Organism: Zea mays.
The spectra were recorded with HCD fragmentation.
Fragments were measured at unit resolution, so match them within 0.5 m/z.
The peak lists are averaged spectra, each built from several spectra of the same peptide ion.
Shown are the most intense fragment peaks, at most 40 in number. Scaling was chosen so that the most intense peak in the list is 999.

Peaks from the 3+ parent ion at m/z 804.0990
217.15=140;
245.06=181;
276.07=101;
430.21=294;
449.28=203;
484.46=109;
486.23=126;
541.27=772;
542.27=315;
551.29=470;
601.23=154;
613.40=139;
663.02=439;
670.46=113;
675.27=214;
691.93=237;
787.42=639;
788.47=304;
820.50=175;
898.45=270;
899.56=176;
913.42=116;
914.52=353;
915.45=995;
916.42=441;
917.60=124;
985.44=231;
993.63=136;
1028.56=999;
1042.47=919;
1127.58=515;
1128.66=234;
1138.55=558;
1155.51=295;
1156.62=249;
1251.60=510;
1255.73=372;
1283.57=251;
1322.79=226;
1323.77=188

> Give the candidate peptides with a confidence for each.
KEVEDLEAAGIQVIQIDEAALR
Posterior probability: 99%
Other possibilities: n/a

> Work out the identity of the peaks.
430.21 y4+, 486.23 b4+, 541.27 y5-H2O+, 542.27 y5-H2O+ 13C, 601.23 b5+, 691.93 b13++, 787.42 y7+, 788.47 y7+ 13C, 898.45 y8-NH3+, 899.56 y8-NH3+ 13C, 914.52 b8+, 915.45 y8+, 916.42 y8+ 13C, 985.44 b9+, 1028.56 y9+, 1042.47 b10+, 1127.58 y10+, 1128.66 y10+ 13C, 1155.51 b11+, 1156.62 b11+ 13C, 1255.73 y11+, 1283.57 b12+

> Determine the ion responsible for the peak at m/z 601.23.
You are looking at b5+ at m/z 601.23, which corresponds to the first 5 residues (KEVED), charge 1+.

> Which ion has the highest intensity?
The ion y9+ gives the peak at m/z 1028.56; it corresponds to the last 9 residues (IQIDEAALR), charge 1+.

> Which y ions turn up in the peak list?
y4, y7, y8, y9, y10 and y11.

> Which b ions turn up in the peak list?
b4, b5, b8, b9, b10, b11, b12 and b13.